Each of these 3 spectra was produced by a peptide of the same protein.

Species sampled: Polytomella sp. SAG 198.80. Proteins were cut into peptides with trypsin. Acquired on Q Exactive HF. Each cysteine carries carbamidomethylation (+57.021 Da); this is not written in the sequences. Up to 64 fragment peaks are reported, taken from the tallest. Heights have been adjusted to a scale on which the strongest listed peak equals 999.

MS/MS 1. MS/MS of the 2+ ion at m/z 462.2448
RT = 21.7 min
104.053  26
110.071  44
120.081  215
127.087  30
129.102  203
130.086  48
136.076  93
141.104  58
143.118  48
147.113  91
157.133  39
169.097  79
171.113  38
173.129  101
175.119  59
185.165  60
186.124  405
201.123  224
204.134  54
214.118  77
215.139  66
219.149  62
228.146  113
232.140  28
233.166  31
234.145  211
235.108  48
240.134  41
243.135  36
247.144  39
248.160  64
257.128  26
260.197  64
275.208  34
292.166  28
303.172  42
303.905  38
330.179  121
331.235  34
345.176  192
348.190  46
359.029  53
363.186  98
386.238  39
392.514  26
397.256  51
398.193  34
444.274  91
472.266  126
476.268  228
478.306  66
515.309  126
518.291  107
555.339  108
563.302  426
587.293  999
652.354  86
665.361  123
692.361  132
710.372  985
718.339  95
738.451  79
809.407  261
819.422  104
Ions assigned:
147.11 y1 +K
234.15 y2 +S
363.19 y3 +E
476.27 y4 +L
563.30 y5 +S
710.37 y6 +F
214.12 b2 +NV
129.10 y1-18
130.09 y1-17
345.18 y3-18
692.36 y6-18
186.12 a2
330.18 int FSL-18
348.19 int FSL
120.08 imm(F)
Putative IDs:
1) NVFSLESK: very high
Likely co-fragmented peptide: RAPFDMFDQKK (3+, m/z 461.57): b2 228.15, y2 275.21, b4 472.27, y4 518.29, b5 587.29, y5 665.36

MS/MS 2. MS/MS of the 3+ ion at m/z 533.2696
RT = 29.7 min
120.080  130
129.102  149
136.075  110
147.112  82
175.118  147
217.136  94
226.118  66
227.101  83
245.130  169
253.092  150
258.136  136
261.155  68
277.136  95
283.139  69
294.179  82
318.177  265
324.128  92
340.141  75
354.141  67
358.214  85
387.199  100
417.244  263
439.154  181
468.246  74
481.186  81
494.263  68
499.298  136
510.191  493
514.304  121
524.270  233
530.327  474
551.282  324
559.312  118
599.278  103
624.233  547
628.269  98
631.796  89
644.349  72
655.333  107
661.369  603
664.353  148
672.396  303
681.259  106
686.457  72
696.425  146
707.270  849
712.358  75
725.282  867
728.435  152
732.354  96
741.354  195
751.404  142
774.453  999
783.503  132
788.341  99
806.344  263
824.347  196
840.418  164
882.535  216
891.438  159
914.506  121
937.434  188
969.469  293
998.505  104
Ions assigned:
147.11 y1 +K
261.16 y2 +N
318.18 y3 +G
417.24 y4 +V
530.33 y5 +L
661.37 y6 +M
774.45 y7 +I
253.09 b2 +DH
324.13 b3 +A
439.15 b4 +D
510.19 b5 +A
624.23 b6 +N
725.28 b7 +T
824.35 b8 +V
937.43 b9 +I
129.10 y1-18
644.35 y6-17
664.35 y13-18^2+
707.27 b7-18
354.14 b7-18^2+
806.34 b8-18
217.14 int IM-28
245.13 int IM
358.21 int IML
Putative IDs:
1) DHADANTVIMLVGNK: very high

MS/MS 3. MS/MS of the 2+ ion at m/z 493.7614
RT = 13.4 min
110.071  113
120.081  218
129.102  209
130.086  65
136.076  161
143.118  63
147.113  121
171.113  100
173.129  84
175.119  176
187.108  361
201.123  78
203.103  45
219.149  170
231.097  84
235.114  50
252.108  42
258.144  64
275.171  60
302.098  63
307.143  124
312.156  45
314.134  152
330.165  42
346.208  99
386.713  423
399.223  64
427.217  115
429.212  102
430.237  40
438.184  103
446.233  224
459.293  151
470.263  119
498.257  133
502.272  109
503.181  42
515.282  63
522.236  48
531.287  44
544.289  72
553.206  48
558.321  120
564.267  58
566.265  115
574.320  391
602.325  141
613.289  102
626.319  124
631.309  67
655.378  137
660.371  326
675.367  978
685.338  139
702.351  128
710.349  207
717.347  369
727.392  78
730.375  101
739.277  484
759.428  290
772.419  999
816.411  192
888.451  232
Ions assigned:
147.11 y1 +K
275.17 y2 +Q
346.21 y3 +A
459.29 y4 +L
574.32 y5 +D
675.37 y6 +T
772.42 y7 +P
386.71 y7^2+
312.16 b3 +DVP
129.10 y1-18
130.09 y1-17
258.14 y2-17
187.11 a2
314.13 int PTD
330.17 int TDL
427.22 int PTDL
498.26 int PTDLA
626.32 int PTDLAQ
Putative IDs:
1) DVPTDLAQK: very high

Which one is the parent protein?
Uncharacterized protein (PPAR00522_LOCUS6464, A0A7S0YH17, Polytomella parva).

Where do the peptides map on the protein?
NVFSLESK (35-42), DHADANTVIMLVGNK (112-126), DVPTDLAQK (134-142).

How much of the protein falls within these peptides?
Out of 215 residues, 32; that is 15%.